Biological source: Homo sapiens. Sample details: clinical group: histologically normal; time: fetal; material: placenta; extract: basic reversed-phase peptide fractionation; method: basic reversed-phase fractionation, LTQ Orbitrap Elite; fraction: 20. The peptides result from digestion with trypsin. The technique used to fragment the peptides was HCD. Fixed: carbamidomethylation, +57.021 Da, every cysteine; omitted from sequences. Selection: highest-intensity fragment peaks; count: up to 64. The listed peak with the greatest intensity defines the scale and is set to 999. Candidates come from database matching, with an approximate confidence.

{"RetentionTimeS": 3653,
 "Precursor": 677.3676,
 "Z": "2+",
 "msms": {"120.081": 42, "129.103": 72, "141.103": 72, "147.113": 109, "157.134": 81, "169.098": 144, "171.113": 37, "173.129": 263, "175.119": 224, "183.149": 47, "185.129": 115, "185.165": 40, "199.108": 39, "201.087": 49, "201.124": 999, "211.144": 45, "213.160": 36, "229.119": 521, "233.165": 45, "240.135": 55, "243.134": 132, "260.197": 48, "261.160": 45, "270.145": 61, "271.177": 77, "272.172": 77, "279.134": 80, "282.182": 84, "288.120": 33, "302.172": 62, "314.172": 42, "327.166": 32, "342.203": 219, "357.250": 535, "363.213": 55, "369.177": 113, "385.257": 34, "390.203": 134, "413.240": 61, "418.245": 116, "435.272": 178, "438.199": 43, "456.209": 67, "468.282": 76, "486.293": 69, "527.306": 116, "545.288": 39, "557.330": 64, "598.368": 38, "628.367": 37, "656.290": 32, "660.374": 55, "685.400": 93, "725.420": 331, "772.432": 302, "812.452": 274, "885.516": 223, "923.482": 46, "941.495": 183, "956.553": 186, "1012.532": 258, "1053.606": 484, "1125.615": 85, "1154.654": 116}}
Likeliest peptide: DILAQ[Deamidated]SPAAEPLK
Confidence: 0.99
Modifications: deamidation on Q5
Chemical formula: C60H100N14O21
Calculated mass: 1352.7187 Da
Explained intensity: 57%
Cleavages seen: 11 of 12
Protein: Laminin subunit beta-1 (LAMB1, P07942)
Location: 1232-1244
Measured neutral mass: 1352.721 Da
Peak labels:
m/z 129.103: y1-H2O
m/z 141.103: int(PA-CO)
m/z 147.113: y1
m/z 157.134: int(LA-CO)
m/z 169.098: int(PA)
m/z 183.149: int(PL-CO)
m/z 185.129: int(LA)
m/z 201.087: int(AQ[Deamidated])
m/z 201.124: a2
m/z 211.144: int(PL)
m/z 229.119: b2
m/z 240.135: int(PAA)
m/z 260.197: y2
m/z 288.120: int(AQ[Deamidated]S)
m/z 314.172: int(LAQ[Deamidated])
m/z 327.166: int(SPAA)
m/z 342.203: b3
m/z 357.250: y3
m/z 363.213: y7 2+
m/z 369.177: int(PAAE)
m/z 413.240: b4
m/z 468.282: y4-H2O
m/z 486.293: y4
m/z 557.330: y5
m/z 628.367: y6
m/z 725.420: y7
m/z 812.452: y8
m/z 923.482: y9-H2O
m/z 941.495: y9
m/z 1012.532: y10
m/z 1125.615: y11